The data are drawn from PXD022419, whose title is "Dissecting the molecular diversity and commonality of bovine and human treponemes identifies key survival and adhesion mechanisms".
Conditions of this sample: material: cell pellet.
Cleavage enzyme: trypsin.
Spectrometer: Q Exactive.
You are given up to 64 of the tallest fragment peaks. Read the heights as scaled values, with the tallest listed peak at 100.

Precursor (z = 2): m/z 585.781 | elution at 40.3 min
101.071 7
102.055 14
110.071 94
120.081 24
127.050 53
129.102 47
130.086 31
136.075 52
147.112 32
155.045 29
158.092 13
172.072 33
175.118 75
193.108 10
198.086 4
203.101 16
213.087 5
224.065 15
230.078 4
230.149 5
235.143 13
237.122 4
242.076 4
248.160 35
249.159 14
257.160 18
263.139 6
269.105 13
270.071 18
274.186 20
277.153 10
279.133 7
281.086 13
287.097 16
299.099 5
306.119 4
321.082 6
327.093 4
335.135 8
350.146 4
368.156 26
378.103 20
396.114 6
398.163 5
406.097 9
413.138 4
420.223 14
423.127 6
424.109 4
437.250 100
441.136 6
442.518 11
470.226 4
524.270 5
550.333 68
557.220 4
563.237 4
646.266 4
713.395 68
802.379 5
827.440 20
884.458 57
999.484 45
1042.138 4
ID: GNDGNYIYVR (confident, 99%)
Modified residues: none | Molecular formula: C51H75N15O17 | Monoisotopic mass: 1169.5465 Da | Intensity explained: 55% | Protein: sn-glycerol-3-phosphate transport system permease protein UgpE (HMPREF9195_00519, A0AA87NTH1) | Order not shown by the fragments: G1-N2
Peak assignments: 175.118 -> y1; 274.186 -> y2; 437.250 -> y3; 550.333 -> y4; 713.395 -> y5; 827.440 -> y6; 884.458 -> y7; 999.484 -> y8; 172.072 -> b2; 287.097 -> b3; 158.092 -> y1-NH3; 257.160 -> y2-NH3; 420.223 -> y3-NH3; 155.045 -> b2-NH3; 270.071 -> b3-NH3; 327.093 -> b4-NH3; 441.136 -> b5-NH3; 230.078 -> int(ND); 235.143 -> int(YV-CO); 249.159 -> int(YI-CO); 263.139 -> int(YV); 277.153 -> int(YI); 335.135 -> int(GNY); 136.075 -> immonium Y
Probably co-isolated: TEHMFFETK (2+, m/z 585.27): 147.112 -> y1; 248.160 -> y2; 368.156 -> b3; 524.270 -> y4; 646.266 -> b5; 802.379 -> y6